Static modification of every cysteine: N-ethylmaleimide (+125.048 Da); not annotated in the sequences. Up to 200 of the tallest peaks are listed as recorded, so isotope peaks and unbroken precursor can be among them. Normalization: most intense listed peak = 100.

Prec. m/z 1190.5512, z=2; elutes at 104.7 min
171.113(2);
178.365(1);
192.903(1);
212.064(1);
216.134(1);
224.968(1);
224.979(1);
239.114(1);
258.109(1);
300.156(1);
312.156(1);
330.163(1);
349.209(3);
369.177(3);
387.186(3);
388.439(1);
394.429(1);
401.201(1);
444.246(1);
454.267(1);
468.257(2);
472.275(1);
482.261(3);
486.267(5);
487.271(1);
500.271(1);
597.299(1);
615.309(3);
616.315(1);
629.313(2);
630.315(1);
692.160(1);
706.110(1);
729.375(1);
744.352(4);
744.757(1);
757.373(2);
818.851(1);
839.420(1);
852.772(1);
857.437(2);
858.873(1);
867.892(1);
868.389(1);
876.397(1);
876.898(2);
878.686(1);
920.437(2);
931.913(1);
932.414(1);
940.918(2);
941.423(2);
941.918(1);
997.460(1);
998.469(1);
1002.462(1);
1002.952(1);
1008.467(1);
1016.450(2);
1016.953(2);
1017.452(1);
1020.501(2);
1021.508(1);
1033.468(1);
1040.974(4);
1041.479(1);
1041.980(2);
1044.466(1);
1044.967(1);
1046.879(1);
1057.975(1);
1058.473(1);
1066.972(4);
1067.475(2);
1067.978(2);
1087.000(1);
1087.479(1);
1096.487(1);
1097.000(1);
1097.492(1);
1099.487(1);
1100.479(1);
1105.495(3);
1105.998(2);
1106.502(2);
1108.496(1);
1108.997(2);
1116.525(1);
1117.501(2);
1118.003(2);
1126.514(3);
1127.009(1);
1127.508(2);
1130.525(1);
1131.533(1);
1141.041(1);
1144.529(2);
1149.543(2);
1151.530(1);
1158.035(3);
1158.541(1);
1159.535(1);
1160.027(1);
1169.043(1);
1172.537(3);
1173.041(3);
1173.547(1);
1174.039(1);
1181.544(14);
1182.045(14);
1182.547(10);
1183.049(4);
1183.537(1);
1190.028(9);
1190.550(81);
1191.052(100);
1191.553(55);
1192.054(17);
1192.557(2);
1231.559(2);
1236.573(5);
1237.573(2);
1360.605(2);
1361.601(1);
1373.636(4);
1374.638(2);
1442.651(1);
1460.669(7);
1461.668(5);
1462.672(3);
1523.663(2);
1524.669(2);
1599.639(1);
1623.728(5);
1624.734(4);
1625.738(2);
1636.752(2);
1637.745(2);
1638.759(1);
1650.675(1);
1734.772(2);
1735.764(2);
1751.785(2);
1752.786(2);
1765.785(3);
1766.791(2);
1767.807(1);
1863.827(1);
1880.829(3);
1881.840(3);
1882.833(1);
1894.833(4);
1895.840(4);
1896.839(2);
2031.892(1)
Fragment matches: 349.21 (y3); 486.27 (y4); 615.31 (y5); 744.35 (y6); 857.44 (y7); 1020.50 (y8); 1149.54 (y9); 1236.57 (y10); 1373.64 (y11); 1460.67 (y12); 1623.73 (y13); 1751.79 (y14); 876.40 (y14 2+); 1880.83 (y15); 940.92 (y15 2+); 997.46 (y16 2+); 1040.97 (y17 2+); 1105.50 (y18 2+); 171.11 (b2); 300.16 (b3); 387.19 (b4); 500.27 (b5); 629.31 (b6); 757.37 (b7); 920.44 (b8); 1144.53 (b10); 1231.56 (b11); 1360.61 (b12); 1523.66 (b13); 1636.75 (b14); 1765.79 (b15); 1894.83 (b16); 2031.89 (b17); 1016.45 (b17 2+); 1066.97 (b18 2+); 1117.50 (b19 2+); 468.26 (y4-H2O); 597.30 (y5-H2O); 839.42 (y7-H2O); 1131.53 (y9-H2O); 1442.65 (y12-H2O); 1734.77 (y14-NH3); 867.89 (y14-NH3 2+); 931.91 (y15-H2O 2+); 1096.49 (y18-H2O 2+); 369.18 (b4-H2O); 482.26 (b5-H2O); 1126.51 (b10-H2O); 1057.98 (b18-H2O 2+); 1108.50 (b19-H2O 2+); 472.28 (a5); 729.38 (a7); 1116.53 (a10); 1181.54 (p-H2O 2+); 1190.55 (p 2+); 239.11 (internal HT); 258.11 (internal EQ); 312.16 (internal ESI-H2O); 330.16 (internal ESI); 487.27 (y4 isotope); 616.32 (y5 isotope); 630.32 (b6 isotope); 868.39 (y14-NH3 2+ isotope); 876.90 (y14 2+ isotope); 932.41 (y15-H2O 2+ isotope); 941.42 (y15 2+ isotope); 941.92 (y15 2+ 2nd isotope); 1016.95 (b17 2+ isotope); 1017.45 (b17 2+ 2nd isotope); 1021.51 (y8 isotope); 1041.48 (y17 2+ isotope); 1041.98 (y17 2+ 2nd isotope); 1058.47 (b18-H2O 2+ isotope); 1067.48 (b18 2+ isotope); 1067.98 (b18 2+ 2nd isotope); 1106.00 (y18 2+ isotope); 1106.50 (y18 2+ 2nd isotope); 1109.00 (b19-H2O 2+ isotope); 1118.00 (b19 2+ isotope); 1127.51 (b10-H2O isotope); 1182.05 (p-H2O 2+ isotope); 1182.55 (p-H2O 2+ 2nd isotope); 1183.05 (p-H2O 2+ 3rd isotope); 1191.05 (p 2+ isotope); 1191.55 (p 2+ 2nd isotope); 1192.05 (p 2+ 3rd isotope); 1237.57 (y10 isotope); 1361.60 (b12 isotope); 1374.64 (y11 isotope); 1461.67 (y12 isotope); 1462.67 (y12 2nd isotope); 1524.67 (b13 isotope); 1624.73 (y13 isotope); 1625.74 (y13 2nd isotope); 1637.75 (b14 isotope); 1638.76 (b14 2nd isotope); 1735.76 (y14-NH3 isotope); 1752.79 (y14 isotope); 1766.79 (b15 isotope); 1767.81 (b15 2nd isotope); 1881.84 (y15 isotope); 1882.83 (y15 2nd isotope); 1895.84 (b16 isotope); 1896.84 (b16 2nd isotope)
Assignment: AVESIEQYSHSEYIEEHTTK
Probability: 99%
Modified residues: none; Precursor mass error: +0.5 ppm; Explained intensity: 89%; Bond coverage: 18 of 19; Protein's organism: Drosophila melanogaster

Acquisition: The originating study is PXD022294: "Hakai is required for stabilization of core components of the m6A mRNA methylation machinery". Organism: Drosophila melanogaster. Sample details: strain: S2R+; material: cells; genotype: control knockdown (lacZ dsRNA). Proteins were subjected to digestion with trypsin. Instrument: Q Exactive Plus, HCD.